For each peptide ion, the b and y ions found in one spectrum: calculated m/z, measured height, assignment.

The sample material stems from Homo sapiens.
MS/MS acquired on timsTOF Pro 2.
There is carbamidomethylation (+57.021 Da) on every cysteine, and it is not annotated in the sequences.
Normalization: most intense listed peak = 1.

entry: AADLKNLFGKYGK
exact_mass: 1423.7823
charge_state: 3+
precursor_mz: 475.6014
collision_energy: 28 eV
Mz: [258.108, 350.195, 367.198, 463.758, 495.293, 499.287, 527.806, 552.314, 584.348, 613.330, 641.861, 699.382, 726.414, 812.466, 926.509, 1054.604, 1282.715]
ab: [0.245, 0.553, 1.000, 0.287, 0.394, 0.245, 0.649, 0.617, 0.489, 0.511, 0.617, 0.128, 0.266, 0.106, 0.287, 0.670, 0.447]
annotation: ["b3", "y6^2", "y3", "y8^2", "y4", "b5", "y9^2", "y5", "y10^2", "b6", "y11^2", "y6", "b7", "y7", "y8", "y9", "y11"]

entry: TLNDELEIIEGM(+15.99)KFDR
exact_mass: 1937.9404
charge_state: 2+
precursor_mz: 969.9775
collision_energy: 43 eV
Mz: [437.214, 444.209, 573.251, 686.336, 712.345, 769.366, 815.378, 898.409, 928.462, 1011.493, 1124.577, 1253.620, 1366.703, 1495.746]
ab: [0.391, 0.870, 0.319, 0.420, 0.159, 0.696, 0.145, 1.000, 0.377, 0.348, 0.246, 0.217, 0.145, 0.681]
annotation: ["y3", "b4", "b5", "b6", "y5", "y6", "b7", "y7", "b8", "y8", "y9", "y10", "y11", "y12"]

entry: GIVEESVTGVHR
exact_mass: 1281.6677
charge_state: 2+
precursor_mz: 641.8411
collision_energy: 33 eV
Mz: [270.181, 312.178, 399.224, 411.246, 468.268, 528.266, 569.315, 615.298, 668.384, 755.416, 884.458, 1013.501, 1112.569]
ab: [0.593, 0.231, 0.461, 0.231, 0.824, 0.121, 1.000, 0.593, 0.791, 0.791, 0.637, 0.472, 0.253]
annotation: ["b3", "y2", "b4", "y3", "y4", "b5", "y5", "b6", "y6", "y7", "y8", "y9", "y10"]

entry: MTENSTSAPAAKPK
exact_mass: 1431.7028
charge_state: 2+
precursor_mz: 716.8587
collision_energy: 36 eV
Mz: [372.261, 443.298, 563.213, 611.388, 664.261, 682.425, 769.457, 822.330, 870.504, 957.536, 1071.579, 1189.552, 1200.622]
ab: [0.606, 0.197, 0.328, 0.443, 1.000, 0.426, 0.180, 0.394, 0.164, 0.656, 0.164, 0.197, 0.492]
annotation: ["y3", "y4", "b5", "y6", "b6", "y7", "y8", "b8", "y9", "y10", "y11", "b12", "y12"]

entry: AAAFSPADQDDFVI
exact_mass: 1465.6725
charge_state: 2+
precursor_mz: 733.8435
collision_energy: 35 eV
Mz: [214.119, 231.170, 361.187, 448.219, 545.272, 616.309, 731.336, 736.351, 859.394, 1019.468, 1089.448, 1106.500, 1236.517, 1335.585]
ab: [0.628, 0.428, 0.343, 0.357, 0.914, 1.000, 0.471, 0.286, 0.157, 0.171, 0.857, 0.900, 0.443, 0.700]
annotation: ["b3", "y2", "b4", "b5", "b6", "b7", "b8", "y6", "b9", "y9", "b11", "y10", "b12", "b13"]

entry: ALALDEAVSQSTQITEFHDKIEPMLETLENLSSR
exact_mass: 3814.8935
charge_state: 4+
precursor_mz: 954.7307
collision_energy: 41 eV
Mz: [256.166, 349.183, 369.250, 462.267, 484.277, 576.310, 581.309, 613.319, 684.356, 695.356, 705.353, 759.877, 783.425, 818.437, 870.457, 880.467, 919.484, 937.980, 1048.527, 1144.565, 1161.611, 1195.089, 1251.631, 1292.651, 1315.660, 1389.704, 1409.700, 1473.729, 1517.245, 1518.747, 1620.803]
ab: [0.394, 0.366, 0.324, 0.169, 0.451, 0.380, 0.789, 0.648, 0.380, 0.324, 1.000, 0.944, 0.183, 0.296, 0.591, 0.789, 0.394, 0.465, 0.296, 0.521, 0.324, 0.352, 0.282, 0.535, 0.366, 0.155, 0.972, 0.296, 0.578, 0.521, 0.803]
annotation: ["b3", "y3", "b4", "y4", "b5", "y5", "y10^2", "b6", "b7", "y12^2", "y6", "y13^2", "b8", "y7", "b9", "y15^2", "y8", "y16^2", "y9", "y19^2", "y10", "y20^2", "y21^2", "y11", "y22^2", "y12", "y24^2", "y25^2", "y26^2", "y13", "b29^2"]